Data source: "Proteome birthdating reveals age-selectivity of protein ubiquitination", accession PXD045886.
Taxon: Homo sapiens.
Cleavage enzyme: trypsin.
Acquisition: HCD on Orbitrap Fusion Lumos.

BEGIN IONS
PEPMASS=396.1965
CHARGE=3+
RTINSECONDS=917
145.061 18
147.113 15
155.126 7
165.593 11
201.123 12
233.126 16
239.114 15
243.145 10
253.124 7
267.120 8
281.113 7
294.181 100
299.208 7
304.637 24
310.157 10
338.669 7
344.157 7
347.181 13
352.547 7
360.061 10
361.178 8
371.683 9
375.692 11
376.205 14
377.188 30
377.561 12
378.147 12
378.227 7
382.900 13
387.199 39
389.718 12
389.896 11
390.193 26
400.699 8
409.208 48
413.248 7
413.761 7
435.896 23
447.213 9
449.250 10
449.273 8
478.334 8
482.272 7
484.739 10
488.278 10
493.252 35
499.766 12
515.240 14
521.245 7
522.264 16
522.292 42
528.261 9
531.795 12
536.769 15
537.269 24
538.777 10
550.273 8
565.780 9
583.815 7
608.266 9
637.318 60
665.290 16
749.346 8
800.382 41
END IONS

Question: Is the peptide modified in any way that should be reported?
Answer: Yes, modified as follows: a diglycine remnant of ubiquitin on K3.

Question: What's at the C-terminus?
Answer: Lysine, symbol K.

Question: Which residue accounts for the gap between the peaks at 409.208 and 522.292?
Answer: The spacing of 113.084 matches leucine or isoleucine (L/I), whose residue mass is 113.084.

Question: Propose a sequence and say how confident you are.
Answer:
1) SGK[+114.0429]YDLDFK - 0.99

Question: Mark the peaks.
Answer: [(294.181, "y2"), (637.318, "y5"), (409.208, "y3"), (522.292, "y4"), (800.382, "y6"), (387.199, "b3"), (390.193, "parent-H2O+++"), (145.061, "b2"), (665.290, "b5"), (147.113, "y1"), (310.157, "y5-H2O++"), (400.699, "y6++"), (267.120, "b4-NH3++")]

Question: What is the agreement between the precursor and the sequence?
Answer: That is an error of +0.9 ppm, since the calculated m/z is 396.1961.

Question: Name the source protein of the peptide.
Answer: Alpha-enolase (ENO1, P06733), residues 254 to 262.

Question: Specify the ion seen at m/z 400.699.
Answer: m/z 400.699 corresponds to y6++, i.e. the last 6 residues (YDLDFK), charge 2+.

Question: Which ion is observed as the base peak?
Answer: m/z: 294.181 | Ion: y2 | Description: the last 2 residues (FK), charge 1+